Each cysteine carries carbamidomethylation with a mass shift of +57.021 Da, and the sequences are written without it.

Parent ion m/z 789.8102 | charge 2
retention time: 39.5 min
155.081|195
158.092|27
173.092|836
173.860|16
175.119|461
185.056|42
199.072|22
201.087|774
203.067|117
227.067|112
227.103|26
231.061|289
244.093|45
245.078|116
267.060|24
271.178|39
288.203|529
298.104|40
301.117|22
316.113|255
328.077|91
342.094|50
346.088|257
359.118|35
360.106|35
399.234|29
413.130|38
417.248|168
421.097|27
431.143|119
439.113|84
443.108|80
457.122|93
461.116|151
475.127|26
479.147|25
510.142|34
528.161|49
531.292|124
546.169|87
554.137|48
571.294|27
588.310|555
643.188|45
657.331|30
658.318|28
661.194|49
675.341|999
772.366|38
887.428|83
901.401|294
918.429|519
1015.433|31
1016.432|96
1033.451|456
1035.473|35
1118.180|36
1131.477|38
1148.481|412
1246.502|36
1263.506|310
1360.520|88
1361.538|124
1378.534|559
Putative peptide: AEDDDDQDSGNELR [high]
Modifications: none | Formula: C59H91N19O32 | Monoisotopic mass: 1577.6078 Da | Explained intensity: 88% | Bond coverage: 11 of 13 | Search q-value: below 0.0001 | Protein: DNA-binding protein HU, putative (SPO2612, Q5LQ84) | Residues: 62-75 | Taxon: Ruegeria pomeroyi | Neutral mass: 1577.606 Da | Residues the ladder does not order: A1-E2, Q7-D8
Matched peaks:
175.119 → y1
288.203 → y2
417.248 → y3
531.292 → y4
588.310 → y5
675.341 → y6
918.429 → y8
1033.451 → y9
1148.481 → y10
1263.506 → y11
1378.534 → y12
201.087 → b2
316.113 → b3
431.143 → b4
546.169 → b5
661.194 → b6
158.092 → y1-17
271.178 → y2-17
399.234 → y3-18
657.331 → y6-18
658.318 → y6-17
901.401 → y8-17
1016.432 → y9-17
1360.520 → y12-18
298.104 → b3-18
413.130 → b4-18
528.161 → b5-18
643.188 → b6-18
173.092 → a2
185.056 → int(DS-18)
203.067 → int(DS)
227.067 → int(ED-18)
231.061 → int(DD)
244.093 → int(DQ)
245.078 → int(ED)
342.094 → int(EDD-18)
346.088 → int(DDD)
359.118 → int(DDQ)
360.106 → int(EDD)
461.116 → int(DDDD)
475.127 → int(EDDD)

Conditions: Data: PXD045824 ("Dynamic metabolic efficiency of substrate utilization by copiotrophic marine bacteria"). Species listed for the study: Alteromonas macleodii and Ruegeria pomeroyi DSS-3. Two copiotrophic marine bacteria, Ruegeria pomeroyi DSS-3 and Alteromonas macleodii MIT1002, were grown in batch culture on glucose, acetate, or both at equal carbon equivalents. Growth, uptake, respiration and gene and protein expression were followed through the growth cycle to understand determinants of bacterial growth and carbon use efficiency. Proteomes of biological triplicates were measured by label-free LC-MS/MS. Experimental condition: strain: DSS-3; material: cells; medium: acetate. Cleavage enzyme: trypsin. The instrument in this experiment was Orbitrap Fusion.